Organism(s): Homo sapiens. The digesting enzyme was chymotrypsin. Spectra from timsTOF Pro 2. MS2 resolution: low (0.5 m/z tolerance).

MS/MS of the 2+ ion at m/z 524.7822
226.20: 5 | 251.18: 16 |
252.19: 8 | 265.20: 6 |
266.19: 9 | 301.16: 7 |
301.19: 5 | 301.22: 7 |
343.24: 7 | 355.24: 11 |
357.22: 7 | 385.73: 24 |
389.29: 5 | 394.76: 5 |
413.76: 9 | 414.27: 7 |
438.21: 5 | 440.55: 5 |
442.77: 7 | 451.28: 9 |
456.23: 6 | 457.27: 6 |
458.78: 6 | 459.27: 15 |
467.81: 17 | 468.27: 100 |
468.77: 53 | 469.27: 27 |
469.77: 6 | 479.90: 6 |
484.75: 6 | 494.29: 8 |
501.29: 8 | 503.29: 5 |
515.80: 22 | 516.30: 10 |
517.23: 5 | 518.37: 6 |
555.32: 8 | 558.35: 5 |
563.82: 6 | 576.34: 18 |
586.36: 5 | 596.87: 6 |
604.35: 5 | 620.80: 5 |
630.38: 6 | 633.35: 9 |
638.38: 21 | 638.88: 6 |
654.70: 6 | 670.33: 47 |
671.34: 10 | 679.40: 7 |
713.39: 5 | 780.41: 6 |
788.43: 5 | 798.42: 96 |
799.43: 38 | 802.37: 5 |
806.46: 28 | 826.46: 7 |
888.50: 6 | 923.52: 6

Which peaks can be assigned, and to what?
555.32 y5 | 670.33 y6 +D | 798.42 y7 +K | 468.27 y8++ +H | 251.18 b2 +IH | 494.29 b4 +KD | 679.40 b6 +KG | 826.46 b7 +F | 413.76 b7++ | 780.41 y7-H2O | 459.27 y8-H2O++ | 604.35 b5-H2O | 515.80 precursor-H2O++ | 671.34 y6 M+1 | 799.43 y7 M+1

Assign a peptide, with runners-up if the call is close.
IHKDKGFGF
Match probability: 0.99
Not ruled out: nothing close

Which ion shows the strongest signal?
The peak at m/z 468.27 comes from y8++, that is, the last 8 residues (HKDKGFGF), charge 2+.

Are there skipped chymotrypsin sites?
n = 1; after F7.